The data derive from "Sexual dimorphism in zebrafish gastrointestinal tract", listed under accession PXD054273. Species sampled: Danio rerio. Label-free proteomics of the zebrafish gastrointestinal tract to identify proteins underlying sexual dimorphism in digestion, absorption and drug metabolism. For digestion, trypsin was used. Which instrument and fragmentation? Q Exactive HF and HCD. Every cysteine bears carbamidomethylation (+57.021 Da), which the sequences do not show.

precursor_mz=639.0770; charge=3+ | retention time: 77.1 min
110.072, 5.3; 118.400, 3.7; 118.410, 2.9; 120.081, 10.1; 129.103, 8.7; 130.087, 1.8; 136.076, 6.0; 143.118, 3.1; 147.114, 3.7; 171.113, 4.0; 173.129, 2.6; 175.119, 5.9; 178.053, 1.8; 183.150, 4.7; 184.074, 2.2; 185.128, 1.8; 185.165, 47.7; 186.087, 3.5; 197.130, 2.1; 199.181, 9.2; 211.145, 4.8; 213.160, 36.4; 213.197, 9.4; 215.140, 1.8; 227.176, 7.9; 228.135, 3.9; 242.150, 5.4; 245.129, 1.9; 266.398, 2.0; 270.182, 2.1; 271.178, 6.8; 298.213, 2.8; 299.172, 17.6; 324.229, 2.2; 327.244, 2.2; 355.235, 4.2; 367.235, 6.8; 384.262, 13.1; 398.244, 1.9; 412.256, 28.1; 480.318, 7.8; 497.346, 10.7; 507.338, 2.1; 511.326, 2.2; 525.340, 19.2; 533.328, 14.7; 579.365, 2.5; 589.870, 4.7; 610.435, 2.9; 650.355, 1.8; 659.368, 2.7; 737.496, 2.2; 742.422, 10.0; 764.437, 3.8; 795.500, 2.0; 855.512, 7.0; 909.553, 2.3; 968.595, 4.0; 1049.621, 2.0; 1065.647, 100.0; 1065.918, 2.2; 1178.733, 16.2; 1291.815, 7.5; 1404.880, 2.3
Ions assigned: y_8 = 1065.647 | a_2 = 185.165 | b_2 = 213.160 | LGGA internal = 299.172 | y_9 = 1178.733 | y_8^2 = 533.328 | y_5 = 742.422 | LL-CO internal = 199.181 | LL internal = 227.176 | y_10 = 1291.815 | y_6 = 855.512 | imm(Y) = 136.076 | y_1 = 175.119 | GAL internal = 242.150 | IP internal = 211.145 | IP-CO internal = 183.150 | y_9^2 = 589.870 | GALL internal = 355.235 | y_7 = 968.595 | LG internal = 171.113 | LGG internal = 228.135 | GGA internal = 186.087 | LG-CO internal = 143.118 | ALL internal = 298.213 | y_4 = 579.365 | b_6 = 511.326 | LIP internal = 324.229 | b_8 = 737.496 | y_14^2 = 795.500 | AL internal = 185.128 | PLIYY internal = 650.355
Best hit: VLLGGALLIPLIYYIKR [high]
Formula: C95H159N21O20; Error: +1.1 ppm; Bonds covered: 11 of 16; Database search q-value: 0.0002; Order taken from the database: V1-L2, G4-A6, Y14-K16